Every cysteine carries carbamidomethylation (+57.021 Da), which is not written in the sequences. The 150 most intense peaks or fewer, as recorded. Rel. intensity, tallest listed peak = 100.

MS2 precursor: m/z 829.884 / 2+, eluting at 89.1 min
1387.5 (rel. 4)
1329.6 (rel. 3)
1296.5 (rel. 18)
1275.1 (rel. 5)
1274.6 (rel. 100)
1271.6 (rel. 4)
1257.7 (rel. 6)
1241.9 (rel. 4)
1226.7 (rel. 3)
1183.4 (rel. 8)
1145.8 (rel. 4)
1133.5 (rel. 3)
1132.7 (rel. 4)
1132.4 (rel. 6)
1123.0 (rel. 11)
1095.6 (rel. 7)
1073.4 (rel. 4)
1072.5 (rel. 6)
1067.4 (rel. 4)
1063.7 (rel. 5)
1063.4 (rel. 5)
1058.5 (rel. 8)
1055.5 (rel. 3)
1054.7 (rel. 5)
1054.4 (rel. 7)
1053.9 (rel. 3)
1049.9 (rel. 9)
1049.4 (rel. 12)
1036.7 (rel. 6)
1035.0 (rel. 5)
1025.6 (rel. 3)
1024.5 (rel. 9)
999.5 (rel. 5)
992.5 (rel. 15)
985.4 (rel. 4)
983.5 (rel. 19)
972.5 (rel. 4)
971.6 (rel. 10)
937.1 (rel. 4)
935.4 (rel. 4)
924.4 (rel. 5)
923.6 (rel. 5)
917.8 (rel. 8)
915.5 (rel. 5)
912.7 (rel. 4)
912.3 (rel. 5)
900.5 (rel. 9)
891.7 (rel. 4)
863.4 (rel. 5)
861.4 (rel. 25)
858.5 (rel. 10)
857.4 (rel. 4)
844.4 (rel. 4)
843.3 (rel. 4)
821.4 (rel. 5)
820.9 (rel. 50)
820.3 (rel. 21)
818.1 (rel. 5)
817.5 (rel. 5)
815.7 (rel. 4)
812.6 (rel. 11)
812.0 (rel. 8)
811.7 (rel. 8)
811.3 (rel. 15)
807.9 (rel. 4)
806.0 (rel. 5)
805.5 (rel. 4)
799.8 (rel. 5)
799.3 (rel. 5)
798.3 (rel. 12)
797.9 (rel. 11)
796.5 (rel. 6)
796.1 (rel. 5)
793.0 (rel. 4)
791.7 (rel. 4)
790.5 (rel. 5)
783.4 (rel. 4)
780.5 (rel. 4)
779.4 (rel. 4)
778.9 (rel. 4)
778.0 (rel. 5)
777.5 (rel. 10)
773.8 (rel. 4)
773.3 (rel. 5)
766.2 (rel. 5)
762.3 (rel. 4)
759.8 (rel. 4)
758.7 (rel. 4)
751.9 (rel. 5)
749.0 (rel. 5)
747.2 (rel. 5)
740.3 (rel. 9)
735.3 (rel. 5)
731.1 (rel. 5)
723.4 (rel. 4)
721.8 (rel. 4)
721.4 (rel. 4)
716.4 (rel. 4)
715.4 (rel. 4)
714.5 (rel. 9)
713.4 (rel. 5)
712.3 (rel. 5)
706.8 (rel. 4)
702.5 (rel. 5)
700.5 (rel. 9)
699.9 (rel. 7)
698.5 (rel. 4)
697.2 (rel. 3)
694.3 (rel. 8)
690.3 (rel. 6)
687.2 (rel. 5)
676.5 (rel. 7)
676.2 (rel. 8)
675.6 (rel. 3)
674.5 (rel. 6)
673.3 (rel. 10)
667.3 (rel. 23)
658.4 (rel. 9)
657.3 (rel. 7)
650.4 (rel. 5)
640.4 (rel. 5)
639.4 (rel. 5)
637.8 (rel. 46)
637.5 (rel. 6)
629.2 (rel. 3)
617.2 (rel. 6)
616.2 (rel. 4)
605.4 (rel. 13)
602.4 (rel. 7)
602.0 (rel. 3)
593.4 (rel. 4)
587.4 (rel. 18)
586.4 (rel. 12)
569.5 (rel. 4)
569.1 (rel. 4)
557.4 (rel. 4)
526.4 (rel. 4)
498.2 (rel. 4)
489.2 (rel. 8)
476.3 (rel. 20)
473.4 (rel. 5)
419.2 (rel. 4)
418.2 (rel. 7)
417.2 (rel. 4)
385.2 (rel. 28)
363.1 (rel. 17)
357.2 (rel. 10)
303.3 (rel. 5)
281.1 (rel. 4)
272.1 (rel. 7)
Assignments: {"1274.6": "y12", "820.9": "p-H2O^2", "637.8": "y12^2", "385.2": "b3", "861.4": "y8", "667.3": "b6", "476.3": "y4", "983.5": "b9", "1296.5": "b12", "587.4": "y5-H2O", "363.1": "y3", "992.5": "y9", "605.4": "y5", "798.3": "b7", "357.2": "a3", "1183.4": "b11", "272.1": "b2", "1054.4": "b10", "799.3": "b7+i", "639.4": "a6"}
Likeliest peptide: [Formyl]-QDLPNAMNAAEITDK
Probability: 90%
Modifications: formylation on the N-terminus; Monoisotopic mass: 1657.7618 Da; Explained intensity: 38%; Precursor neutral mass: 1657.753 Da; Order taken from the database: Q1-D2, P4-A6, N8-A9, T13-K15

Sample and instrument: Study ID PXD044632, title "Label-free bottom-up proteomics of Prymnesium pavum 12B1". Sample origin: Prymnesium parvum. Experimental condition: strain: 12B1; material: lyophilized cell pellet; extract: tryptic peptides (urea/SDS lysate). Digestion: trypsin. How were the spectra acquired? On Orbitrap Fusion, using CID. Low-resolution MS/MS; allow 0.5 m/z on fragment masses.